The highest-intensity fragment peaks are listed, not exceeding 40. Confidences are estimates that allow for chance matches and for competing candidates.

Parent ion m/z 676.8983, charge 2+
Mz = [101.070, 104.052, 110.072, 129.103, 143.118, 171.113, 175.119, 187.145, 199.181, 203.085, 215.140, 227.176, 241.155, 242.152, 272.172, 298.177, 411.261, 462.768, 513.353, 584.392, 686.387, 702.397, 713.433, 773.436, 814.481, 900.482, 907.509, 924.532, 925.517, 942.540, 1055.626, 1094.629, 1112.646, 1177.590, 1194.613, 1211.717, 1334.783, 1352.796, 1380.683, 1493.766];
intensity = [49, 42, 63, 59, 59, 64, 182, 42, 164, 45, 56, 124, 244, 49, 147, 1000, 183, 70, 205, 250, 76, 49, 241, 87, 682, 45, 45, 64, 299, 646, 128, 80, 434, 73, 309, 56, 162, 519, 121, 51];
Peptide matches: {"[Formyl]-IVGLQTEAPLKR": "90%"}
PTMs: formylation on the N-terminus; Precursor error: -0.2 ppm; Explained intensity: 76%; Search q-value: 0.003
Peak labels: 175.119 (y1) | 513.353 (y4) | 584.392 (y5) | 713.433 (y6) | 814.481 (y7) | 942.540 (y8) | 1055.626 (y9) | 1112.646 (y10) | 1211.717 (y11) | 241.155 (b2) | 298.177 (b3) | 411.261 (b4) | 924.532 (y8-H2O) | 925.517 (y8-NH3) | 462.768 (y8-H2O++) | 1094.629 (y10-H2O) | 1352.796 (precursor) | 143.118 (int(GL-CO)) | 171.113 (int(GL)) | 242.152 (int(LQ)) | 101.070 (immonium Q)

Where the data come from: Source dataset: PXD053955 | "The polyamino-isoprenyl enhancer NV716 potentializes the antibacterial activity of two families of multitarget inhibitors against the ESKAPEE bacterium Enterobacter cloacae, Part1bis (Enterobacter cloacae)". The sample originates from Enterobacter cloacae. Sample details: strain: ATCC 23355; material: cell lysate; extract: streptavidin enrichment of click-labelled proteins. Cleavage enzyme: trypsin. The instrument used was Q Exactive Plus. Where isotope peaks gave a fragment's charge, it was converted to its singly charged m/z.